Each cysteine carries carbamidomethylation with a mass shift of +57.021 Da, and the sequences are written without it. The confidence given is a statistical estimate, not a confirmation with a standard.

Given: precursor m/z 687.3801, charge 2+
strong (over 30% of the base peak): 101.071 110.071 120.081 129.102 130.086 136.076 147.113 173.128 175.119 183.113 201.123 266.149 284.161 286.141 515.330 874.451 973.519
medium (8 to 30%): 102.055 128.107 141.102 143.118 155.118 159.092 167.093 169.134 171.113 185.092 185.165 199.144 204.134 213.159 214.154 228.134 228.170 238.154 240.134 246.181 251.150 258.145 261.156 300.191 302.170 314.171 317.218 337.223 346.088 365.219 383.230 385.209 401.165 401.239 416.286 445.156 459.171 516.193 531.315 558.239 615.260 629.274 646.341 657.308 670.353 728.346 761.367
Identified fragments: 129.102 y1-H2O+, 130.086 y1-NH3+, 147.113 y1+, 173.128 a2+, 183.113 b2-H2O+, 201.123 b2+, 228.170 y2-H2O+, 246.181 y2+, 284.161 b3-H2O+, 286.141 internal DVA, 300.191 y3-NH3+, 302.170 b3+, 317.218 y3+, 346.088 internal DDD, 383.230 b4-H2O+, 385.209 internal DVAV, 401.165 internal DDVA, 401.239 b4+, 416.286 y4+, 445.156 internal DDDV, 459.171 internal IDDD, 531.315 y5+, 646.341 y6+, 761.367 y7+, 874.451 y8+, 973.519 y9+
Call: VTTVVIDDDVAVK, 0.99
Formula: C60H104N14O22; Theoretical neutral mass: 1372.7450 Da; Error: +0.5 ppm; Share of listed intensity explained: 52%; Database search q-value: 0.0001; Source protein: PEP-dependent dihydroxyacetone kinase, dihydroxyacetone-binding subunit DhaK (dhaK, P76015); Residues: 127-139; Species: Escherichia coli; Precursor neutral mass: 1372.746 Da; Order not shown by the fragments: V1-T2

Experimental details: This one is from Escherichia coli. Cleavage enzyme: trypsin. Precursors were fragmented using HCD; instrument: Q Exactive.